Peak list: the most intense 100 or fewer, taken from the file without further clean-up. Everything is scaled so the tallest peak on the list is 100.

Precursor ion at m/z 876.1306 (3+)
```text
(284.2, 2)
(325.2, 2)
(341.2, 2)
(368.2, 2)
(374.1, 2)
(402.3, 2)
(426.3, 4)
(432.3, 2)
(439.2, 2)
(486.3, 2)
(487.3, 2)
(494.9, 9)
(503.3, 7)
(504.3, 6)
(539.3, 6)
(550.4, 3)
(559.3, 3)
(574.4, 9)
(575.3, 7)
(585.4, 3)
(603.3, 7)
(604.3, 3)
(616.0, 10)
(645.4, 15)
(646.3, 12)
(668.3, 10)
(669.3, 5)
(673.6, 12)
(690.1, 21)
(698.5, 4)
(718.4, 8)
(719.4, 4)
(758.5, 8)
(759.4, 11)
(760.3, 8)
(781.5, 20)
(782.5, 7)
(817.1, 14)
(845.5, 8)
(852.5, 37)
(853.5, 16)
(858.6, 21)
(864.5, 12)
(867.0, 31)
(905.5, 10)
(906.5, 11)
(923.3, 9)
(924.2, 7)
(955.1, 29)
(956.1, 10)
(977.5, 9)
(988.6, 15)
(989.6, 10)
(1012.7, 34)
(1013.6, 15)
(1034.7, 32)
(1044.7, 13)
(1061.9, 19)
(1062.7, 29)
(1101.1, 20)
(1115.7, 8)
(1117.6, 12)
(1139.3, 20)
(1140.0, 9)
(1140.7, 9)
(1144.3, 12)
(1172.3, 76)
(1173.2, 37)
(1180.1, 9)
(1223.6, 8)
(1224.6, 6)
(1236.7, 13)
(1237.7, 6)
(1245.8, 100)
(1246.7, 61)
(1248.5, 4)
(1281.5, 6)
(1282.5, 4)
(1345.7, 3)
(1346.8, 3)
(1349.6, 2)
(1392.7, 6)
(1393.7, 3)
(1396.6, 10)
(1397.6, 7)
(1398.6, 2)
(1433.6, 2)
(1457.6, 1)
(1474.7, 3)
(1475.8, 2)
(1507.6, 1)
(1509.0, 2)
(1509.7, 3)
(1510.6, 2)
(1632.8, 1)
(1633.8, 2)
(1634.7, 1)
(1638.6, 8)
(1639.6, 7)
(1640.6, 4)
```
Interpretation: K[+8.0142]FGYVDFESAEDLEK[+8.0142]ALELTGLK[+8.0142], confident, 99%
Elemental formula: C101[13C]18H184N20[15N]6O39; Error: +2.3 ppm; Share of listed intensity explained: 55%; Taxon: Homo sapiens; Measured neutral mass: 2625.370 Da
Fragment annotation: y3 (325.2); y4 (426.3); y5 (539.3); y6 (668.3); y7 (781.5); y8 (852.5); y9 (988.6); y9^2+ (494.9); y10 (1117.6); y10^2+ (559.3); y11^2+ (616.0); y12 (1345.7); y12^2+ (673.6); y13 (1474.7); y15 (1632.8); y15^2+ (817.1); y17^2+ (955.1); y18^2+ (1012.7); y19^2+ (1061.9); y21^2+ (1172.3); y22^2+ (1245.8); b2 (284.2); b3 (341.2); b5 (603.3); b6 (718.4); b11 (1281.5); b12 (1396.6); b13 (1509.7); b14 (1638.6); b16^2+ (923.3); b18^2+ (1044.7); b19^2+ (1101.1); b21^2+ (1180.1); b4-NH3 (487.3); b5-H2O (585.4); b8-NH3 (977.5); b22^2+ or y22-H2O^2+ (1236.7); b5 isotope (604.3); y6 isotope (669.3); b6 isotope (719.4); y7 isotope (782.5); y8 isotope (853.5); y9 isotope (989.6); b11 isotope (1282.5); y12 isotope (1346.8); b12 isotope (1397.6); y13 isotope (1475.8); b13 isotope (1510.6); y15 isotope (1633.8); b14 isotope (1639.6)

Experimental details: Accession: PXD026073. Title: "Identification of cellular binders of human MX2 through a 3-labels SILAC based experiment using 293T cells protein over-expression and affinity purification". The sample was taken from Homo sapiens. Proteolytic enzyme: trypsin. Data acquired on LTQ Orbitrap Velos. MS2 resolution: low (0.5 m/z tolerance).